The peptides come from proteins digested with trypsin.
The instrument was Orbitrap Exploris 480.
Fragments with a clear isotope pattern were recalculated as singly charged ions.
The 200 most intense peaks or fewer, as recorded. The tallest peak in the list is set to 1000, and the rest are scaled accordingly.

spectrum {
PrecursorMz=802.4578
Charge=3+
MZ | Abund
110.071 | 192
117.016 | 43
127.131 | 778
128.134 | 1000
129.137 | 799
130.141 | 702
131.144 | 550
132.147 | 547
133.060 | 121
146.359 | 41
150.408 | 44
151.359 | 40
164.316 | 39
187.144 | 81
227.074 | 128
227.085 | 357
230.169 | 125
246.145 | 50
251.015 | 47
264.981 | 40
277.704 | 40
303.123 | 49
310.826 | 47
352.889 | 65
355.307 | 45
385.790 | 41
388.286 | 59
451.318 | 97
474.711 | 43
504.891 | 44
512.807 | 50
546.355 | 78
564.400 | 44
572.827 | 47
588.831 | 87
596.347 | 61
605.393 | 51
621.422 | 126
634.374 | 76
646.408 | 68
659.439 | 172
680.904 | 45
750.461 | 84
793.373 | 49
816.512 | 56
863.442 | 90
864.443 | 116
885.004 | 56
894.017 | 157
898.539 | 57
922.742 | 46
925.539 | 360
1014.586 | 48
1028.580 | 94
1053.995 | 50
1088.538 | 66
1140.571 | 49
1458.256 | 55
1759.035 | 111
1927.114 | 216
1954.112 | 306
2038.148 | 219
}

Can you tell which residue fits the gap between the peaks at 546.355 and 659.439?
The two peaks differ by 113.084; this matches leucine or isoleucine (L/I), residue mass 113.084.

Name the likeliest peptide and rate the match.
1. [TMTpro]-QLLHEVTSPQAFEGLK[TMTpro]	high

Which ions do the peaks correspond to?
* 110.07 = imm. H
* 127.13 = reporter ion
* 128.13 = reporter ion
* 129.14 = reporter ion
* 130.14 = reporter ion
* 131.14 = reporter ion
* 132.15 = reporter ion
* 451.32 = y(1)+
* 512.81 = b(6)++
* 546.36 = b(2)+
* 564.40 = y(2)+
* 588.83 = y(8)-NH3++
* 621.42 = y(3)+
* 659.44 = b(3)+
* 750.46 = y(4)+
* 925.54 = b(5)+

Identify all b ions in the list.
b2, b3, b5 and b6.